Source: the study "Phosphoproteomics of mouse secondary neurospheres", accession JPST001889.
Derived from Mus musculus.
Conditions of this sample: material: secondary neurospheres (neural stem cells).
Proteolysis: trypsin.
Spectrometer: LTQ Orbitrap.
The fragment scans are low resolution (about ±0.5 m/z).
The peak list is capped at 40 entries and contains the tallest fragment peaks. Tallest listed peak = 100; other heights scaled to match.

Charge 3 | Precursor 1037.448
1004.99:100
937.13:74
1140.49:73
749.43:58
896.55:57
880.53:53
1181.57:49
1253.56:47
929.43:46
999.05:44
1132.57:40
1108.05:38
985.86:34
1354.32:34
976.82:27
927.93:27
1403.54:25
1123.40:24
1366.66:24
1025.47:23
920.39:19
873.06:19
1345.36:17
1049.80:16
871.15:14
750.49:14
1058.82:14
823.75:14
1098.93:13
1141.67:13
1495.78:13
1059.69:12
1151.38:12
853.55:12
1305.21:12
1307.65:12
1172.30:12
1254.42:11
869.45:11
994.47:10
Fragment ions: 749.43 [y(7)] | 896.55 [y(8) +F] | 1025.47 [y(9) +E] | 1140.49 [y(10) +D] | 1253.56 [y(11) +I] | 1366.66 [y(12) +I] | 1495.78 [y(13) +E] | 853.55 [y(15)^2 +PI] | 937.13 [y(16)^2 +S[Phospho]] | 869.45 [b(7)] | 1151.38 [b(9) +S[Phospho]D] | 873.06 [b(14)^2] | 929.43 [b(15)^2 +I] | 985.86 [b(16)^2 +I] | 1108.05 [b(18)^2 +DE] | 1181.57 [b(19)^2 +F] | 1403.54 [b(23)^2] | 927.93 [y(16)-H2O^2] | 823.75 [b(14)-H3PO4^2] | 880.53 [b(15)-H3PO4^2] | 920.39 [b(15)-H2O^2] | 976.82 [b(16)-H2O^2] | 994.47 [b(17)-H3PO4^2] | 1058.82 [b(18)-H3PO4^2] | 1098.93 [b(18)-H2O^2] | 1132.57 [b(19)-H3PO4^2] | 1305.21 [b(22)-H3PO4^2] | 1123.40 [a(9) or y(10)-NH3] | 1004.99 [prec-H3PO4^3] | 750.49 [y(7) isotope] | 1141.67 [y(10) isotope] | 1254.42 [y(11) isotope]
Best hit: M[Oxidation]KESETFS[Phospho]DSS[Phospho]PIEIIDEFPTFVSAK
Confidence in the match: very low, 30%
Not ruled out: M[Oxidation]KES[Phospho]ETFSDSS[Phospho]PIEIIDEFPTFVSAK - very low, 25%; M[Oxidation]KESETFSDS[Phospho]S[Phospho]PIEIIDEFPTFVSAK - very low, 10%; M[Oxidation]KESET[Phospho]FSDSS[Phospho]PIEIIDEFPTFVSAK - very low, 10%
The fragments leave the site open.
Neutral mass: 3109.322 Da